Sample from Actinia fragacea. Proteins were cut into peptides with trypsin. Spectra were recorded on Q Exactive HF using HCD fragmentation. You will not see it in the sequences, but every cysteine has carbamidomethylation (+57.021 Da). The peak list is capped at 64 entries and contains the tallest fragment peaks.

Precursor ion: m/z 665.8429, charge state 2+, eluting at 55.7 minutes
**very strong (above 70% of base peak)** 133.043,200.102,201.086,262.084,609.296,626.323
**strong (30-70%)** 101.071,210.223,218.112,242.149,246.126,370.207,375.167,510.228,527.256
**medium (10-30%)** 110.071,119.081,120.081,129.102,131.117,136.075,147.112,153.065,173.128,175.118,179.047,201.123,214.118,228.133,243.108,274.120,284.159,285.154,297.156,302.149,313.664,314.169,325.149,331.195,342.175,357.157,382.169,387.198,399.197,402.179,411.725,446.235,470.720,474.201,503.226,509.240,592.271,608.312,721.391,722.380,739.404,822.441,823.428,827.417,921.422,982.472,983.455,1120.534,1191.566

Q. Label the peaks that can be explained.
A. 101.07 = a1 | 133.04 = Imm-C(cam) | 200.10 = y2-H2O | 201.09 = y2-NH3 | 214.12 = internal NV | 218.11 = y2 | 228.13 = internal QV | 242.15 = internal LQ | 243.11 = b2 | 246.13 = internal CL-CO | 262.08 = internal TC | 274.12 = internal CL | 285.15 = internal VGQ | 314.17 = y3-NH3 | 325.15 = b3-NH3 | 331.20 = y3 | 342.18 = b3 | 357.16 = internal ITC-H2O | 375.17 = internal ITC | 382.17 = b4-NH3 | 399.20 = b4 | 402.18 = internal CLQ | 474.20 = y4-NH3 | 503.23 = internal TCLQ | 509.24 = b5-H2O | 510.23 = b5-NH3 | 527.26 = b5 | 592.27 = y5 | 608.31 = b6-H2O | 609.30 = b6-NH3 | 626.32 = b6 | 721.39 = b7-H2O | 722.38 = b7-NH3 | 739.40 = b7 | 822.44 = b8-H2O | 823.43 = b8-NH3 | 982.47 = b9-H2O | 983.46 = b9-NH3

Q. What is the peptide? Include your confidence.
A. QNVGQVITCLQA, 99%

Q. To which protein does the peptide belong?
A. Myophilin-like isoform X1 (LOC116302598, A0A6P8IMJ4, Actinia tenebrosa), residues 120 to 131.

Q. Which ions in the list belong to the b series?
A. b2, b3, b4, b5, b6 and b7.